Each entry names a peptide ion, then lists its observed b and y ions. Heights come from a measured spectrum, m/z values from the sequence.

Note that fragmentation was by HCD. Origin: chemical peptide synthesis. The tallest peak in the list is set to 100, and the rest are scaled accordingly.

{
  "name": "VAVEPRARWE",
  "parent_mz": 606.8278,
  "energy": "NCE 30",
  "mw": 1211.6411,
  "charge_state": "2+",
  "x": [148.060, 171.113, 270.181, 334.140, 407.720, 440.262, 472.241, 521.775, 533.301, 557.294, 561.278],
  "RelativeIntensity": [25, 23, 11, 5, 100, 27, 4, 7, 8, 6, 4],
  "ann": ["y(1)", "b(2)", "b(3)", "y(2)", "y(6)^2+", "b(8)^2+", "y(7)^2+", "y(8)^2+", "b(9)^2+", "y(9)^2+", "y(4)"]
}

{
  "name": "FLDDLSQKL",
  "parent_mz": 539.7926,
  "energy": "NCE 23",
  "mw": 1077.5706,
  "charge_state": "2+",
  "x": [132.102, 260.197, 261.160, 376.187, 388.255, 466.258, 474.245, 475.287, 491.214, 588.372, 604.298, 691.330, 703.398, 818.425, 931.509, 947.483],
  "RelativeIntensity": [7, 7, 33, 8, 3, 2, 7, 13, 7, 7, 5, 2, 10, 100, 15, 9],
  "ann": ["y(1)", "y(2)", "b(2)", "b(3)", "y(3)", "y(8)^2+", "b(8)^2+", "y(4)", "b(4)", "y(5)", "b(5)", "b(6)", "y(6)", "y(7)", "y(8)", "b(8)"]
}

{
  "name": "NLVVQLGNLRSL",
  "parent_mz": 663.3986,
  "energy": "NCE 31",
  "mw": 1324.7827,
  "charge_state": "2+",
  "x": [219.134, 228.134, 327.203, 375.235, 426.271, 450.767, 488.319, 554.330, 602.362, 659.383, 667.414, 772.468, 900.526, 999.595, 1098.663],
  "RelativeIntensity": [2, 76, 87, 6, 9, 2, 6, 4, 6, 57, 4, 41, 66, 100, 43],
  "ann": ["y(2)", "b(2)", "b(3)", "y(3)", "b(4)", "y(8)^2+", "y(4)", "b(5)", "y(5)", "y(6)", "b(6)", "y(7)", "y(8)", "y(9)", "y(10)"]
}

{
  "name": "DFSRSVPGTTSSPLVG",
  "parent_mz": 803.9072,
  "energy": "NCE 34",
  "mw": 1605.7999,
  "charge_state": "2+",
  "x": [175.108, 263.103, 385.245, 423.709, 472.277, 474.233, 506.236, 524.757, 593.268, 611.789, 660.315, 692.336, 716.857, 766.391, 789.389, 846.410, 915.478, 947.458, 1048.506, 1135.538, 1222.570, 1432.707],
  "RelativeIntensity": [12, 14, 28, 2, 4, 10, 7, 5, 21, 2, 2, 100, 2, 2, 3, 7, 13, 14, 10, 8, 43, 7],
  "ann": ["y(2)", "b(2)", "y(4)", "b(8)^2+", "y(5)", "b(9)^2+", "b(4)", "b(10)^2+", "b(5)", "b(12)^2+", "b(13)^2+", "b(6)", "b(14)^2+", "b(15)^2+", "b(7)", "b(8)", "y(10)", "b(9)", "b(10)", "b(11)", "b(12)", "b(14)"]
}

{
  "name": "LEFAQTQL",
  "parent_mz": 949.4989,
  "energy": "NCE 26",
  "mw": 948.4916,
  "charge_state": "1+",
  "x": [243.134, 260.160, 361.208, 390.202, 461.239, 489.267, 560.304, 589.298, 690.346, 707.372, 818.404, 836.415],
  "RelativeIntensity": [54, 24, 39, 69, 64, 46, 21, 91, 100, 49, 48, 4],
  "ann": ["b(2)", "y(2)", "y(3)", "b(3)", "b(4)", "y(4)", "y(5)", "b(5)", "b(6)", "y(6)", "b(7)", "y(7)"]
}

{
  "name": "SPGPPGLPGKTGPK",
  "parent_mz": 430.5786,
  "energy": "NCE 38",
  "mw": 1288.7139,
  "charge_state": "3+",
  "x": [147.113, 185.092, 242.114, 244.166, 301.187, 339.166, 342.706, 402.235, 476.285, 493.241, 524.811, 530.330, 553.322, 587.351, 606.325, 684.404, 797.488, 854.509, 951.562],
  "RelativeIntensity": [10, 20, 8, 17, 29, 11, 52, 40, 7, 20, 9, 11, 1, 52, 3, 100, 3, 9, 23],
  "ann": ["y(1)", "b(2)", "b(3)", "y(2)", "y(3)", "b(4)", "y(7)^2+", "y(4)", "y(10)^2+", "b(6)", "y(11)^2+", "y(5)", "y(12)^2+", "y(6)", "b(7)", "y(7)", "y(8)", "y(9)", "y(10)"]
}

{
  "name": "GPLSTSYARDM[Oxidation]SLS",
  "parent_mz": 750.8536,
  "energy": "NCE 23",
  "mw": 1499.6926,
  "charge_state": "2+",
  "x": [155.081, 219.134, 268.166, 306.166, 355.198, 453.201, 456.245, 543.277, 568.228, 598.274, 617.274, 641.790, 673.816, 698.332, 706.341, 722.343, 724.329, 777.378, 795.367, 933.479, 958.430, 1045.462, 1048.506, 1146.510, 1195.541, 1233.542, 1282.573, 1346.626],
  "RelativeIntensity": [46, 9, 46, 7, 37, 5, 16, 10, 6, 14, 6, 50, 4, 100, 8, 13, 28, 7, 36, 10, 30, 44, 6, 39, 9, 49, 7, 10],
  "ann": ["b(2)", "y(2)", "b(3)", "y(3)", "b(4)", "y(4)", "b(5)", "b(6)", "y(5)", "b(11)^2+", "y(11)^2+", "b(12)^2+", "y(12)^2+", "b(13)^2+", "b(7)", "y(13)^2+", "y(6)", "b(8)", "y(7)", "b(9)", "y(8)", "y(9)", "b(10)", "y(10)", "b(11)", "y(11)", "b(12)", "y(12)"]
}